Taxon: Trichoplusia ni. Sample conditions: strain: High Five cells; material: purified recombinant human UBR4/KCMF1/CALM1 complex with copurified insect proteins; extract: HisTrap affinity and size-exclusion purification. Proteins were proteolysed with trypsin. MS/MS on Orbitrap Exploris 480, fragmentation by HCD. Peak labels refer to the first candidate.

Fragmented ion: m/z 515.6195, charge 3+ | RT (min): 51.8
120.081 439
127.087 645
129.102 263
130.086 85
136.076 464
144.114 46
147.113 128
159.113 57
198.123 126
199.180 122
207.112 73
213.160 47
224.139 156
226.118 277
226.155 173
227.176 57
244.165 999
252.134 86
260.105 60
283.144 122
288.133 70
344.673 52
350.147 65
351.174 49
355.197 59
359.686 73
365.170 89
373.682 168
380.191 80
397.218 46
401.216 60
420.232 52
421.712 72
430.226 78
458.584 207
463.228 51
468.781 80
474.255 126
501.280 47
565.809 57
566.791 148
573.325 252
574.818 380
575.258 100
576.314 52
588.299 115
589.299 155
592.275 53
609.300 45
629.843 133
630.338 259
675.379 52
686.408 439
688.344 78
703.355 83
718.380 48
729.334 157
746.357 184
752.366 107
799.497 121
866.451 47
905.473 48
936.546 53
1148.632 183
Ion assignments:
y1-H2O+: 129.102
y1-NH3+: 130.086
a1+: 144.114
y1+: 147.113
int PQ-CO: 198.123
int IL-CO: 199.180
int LV: 213.160
int PQ: 226.118
y2-H2O+: 226.155
int IL: 227.176
y2+: 244.165
b2-NH3+: 252.134
int PDH: 350.147
y3-H2O+: 355.197
b6-NH3++: 365.170
b6++: 373.682
b3-NH3+: 380.191
b3+: 397.218
b7-NH3++: 421.712
b7++: 430.226
y12+++: 458.584
int PDHI: 463.228
y8++: 468.781
y4+: 474.255
y10-H2O++: 565.809
y5+: 573.325
y10++: 574.818
int PQPDH: 575.258
int PDHIL: 576.314
b5-NH3+: 592.275
b5+: 609.300
y11-H2O++: 629.843
y11-NH3++: 630.338
int PDHILV: 675.379
y6+: 686.408
int PQPDHI: 688.344
b6-NH3+: 729.334
b6+: 746.357
y7+: 799.497
y8+: 936.546
y10+: 1148.632
Candidate: [Carbamyl]-KPQPDHILVTEPK (confidence 75%); or other (confidence 25%)
Measured neutral mass: 1543.837 Da